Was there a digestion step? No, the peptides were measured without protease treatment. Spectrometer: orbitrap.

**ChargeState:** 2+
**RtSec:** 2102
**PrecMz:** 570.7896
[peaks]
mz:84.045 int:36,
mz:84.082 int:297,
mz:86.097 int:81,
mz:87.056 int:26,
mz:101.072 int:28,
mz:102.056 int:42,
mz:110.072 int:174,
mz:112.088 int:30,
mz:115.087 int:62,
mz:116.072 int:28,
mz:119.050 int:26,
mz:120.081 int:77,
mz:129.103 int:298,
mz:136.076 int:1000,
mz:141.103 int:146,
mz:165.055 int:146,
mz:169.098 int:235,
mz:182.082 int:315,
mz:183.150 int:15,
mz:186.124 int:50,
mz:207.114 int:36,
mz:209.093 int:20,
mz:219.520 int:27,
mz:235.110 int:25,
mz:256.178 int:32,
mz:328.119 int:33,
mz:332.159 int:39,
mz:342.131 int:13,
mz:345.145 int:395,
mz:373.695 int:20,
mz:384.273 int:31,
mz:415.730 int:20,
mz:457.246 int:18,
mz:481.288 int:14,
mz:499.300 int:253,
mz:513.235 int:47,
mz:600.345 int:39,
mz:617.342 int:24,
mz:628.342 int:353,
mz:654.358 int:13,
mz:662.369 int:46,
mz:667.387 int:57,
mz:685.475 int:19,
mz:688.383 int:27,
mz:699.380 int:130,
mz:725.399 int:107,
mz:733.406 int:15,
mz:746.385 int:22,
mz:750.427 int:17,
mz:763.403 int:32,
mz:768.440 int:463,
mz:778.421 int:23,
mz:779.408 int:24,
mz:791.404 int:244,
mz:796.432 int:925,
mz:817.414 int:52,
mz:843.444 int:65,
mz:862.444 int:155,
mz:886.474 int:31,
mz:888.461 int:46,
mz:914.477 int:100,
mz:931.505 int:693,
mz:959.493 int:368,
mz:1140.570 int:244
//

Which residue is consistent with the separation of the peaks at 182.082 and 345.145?
Between the peaks lies a gap of 163.063, matching tyrosine (Y), for which the residue mass is 163.063.

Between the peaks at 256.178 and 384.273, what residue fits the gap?
The gap equals 128.095 and corresponds to lysine (K), which has a residue mass of 128.095.

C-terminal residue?
Tyrosine (Y)

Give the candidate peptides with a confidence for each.
RVKDEPAYY 0.99

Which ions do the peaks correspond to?
136.08 imm Y
796.43 b7
931.51 a8
768.44 a7
345.15 y2
959.49 b8
628.34 b5
182.08 y1
84.08 imm K-NH3
499.30 b4
1140.57 prec
169.10 internal PA
141.10 internal PA-CO
725.40 b6
513.24 y4
102.06 imm E
600.35 a5
332.16 internal PAY
207.11 internal AY-CO
84.05 imm E-H2O
256.18 b2
384.27 b3
112.09 imm R-NH3
235.11 internal AY
779.41 b7-NH3
778.42 b7-H2O
481.29 b4-H2O
342.13 internal DEP

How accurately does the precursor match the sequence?
Using the theoretical m/z of 570.7878, one obtains an error of +3.1 ppm.